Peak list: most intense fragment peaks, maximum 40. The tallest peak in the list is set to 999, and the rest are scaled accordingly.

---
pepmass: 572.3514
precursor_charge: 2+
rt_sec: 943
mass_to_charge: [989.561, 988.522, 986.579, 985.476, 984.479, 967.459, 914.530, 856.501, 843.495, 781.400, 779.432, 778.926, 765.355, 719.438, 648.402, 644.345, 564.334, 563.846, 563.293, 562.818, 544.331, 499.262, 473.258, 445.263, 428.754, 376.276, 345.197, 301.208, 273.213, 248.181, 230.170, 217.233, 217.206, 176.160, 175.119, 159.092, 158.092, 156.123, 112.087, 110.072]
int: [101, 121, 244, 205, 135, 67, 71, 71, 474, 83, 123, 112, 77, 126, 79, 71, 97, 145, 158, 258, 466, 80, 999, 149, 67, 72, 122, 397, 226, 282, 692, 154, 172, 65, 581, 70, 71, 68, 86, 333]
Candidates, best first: {"[TMT6plex]-APHLAHLR": 0.99}
Elemental formula: C49[13C]4H87N16[15N]O11 | Monoisotopic mass: 1142.6876 Da | Precursor error: +0.6 ppm | Backbone bonds with an ion: 5 of 7 | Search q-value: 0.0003 | Observed mass: 1142.688 Da
Peak assignments: 110.072 [immonium H], 112.087 [immonium R-NH3], 158.092 [y1-NH3], 175.119 [y1], 230.170 [cleaved tag], 273.213 [a1], 301.208 [b1], 428.754 [b6++], 648.402 [b4], 719.438 [b5], 843.495 [y7], 856.501 [b6]

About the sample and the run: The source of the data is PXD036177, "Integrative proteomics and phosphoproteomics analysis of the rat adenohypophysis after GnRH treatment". Sample organism: Rattus norvegicus. The sample: material: adenohypophysis; multiplexed conditions: negative control and GnRH (gonadorelin) treated. Proteolysis was carried out with trypsin. Instrument and fragmentation method: Q Exactive HF, HCD.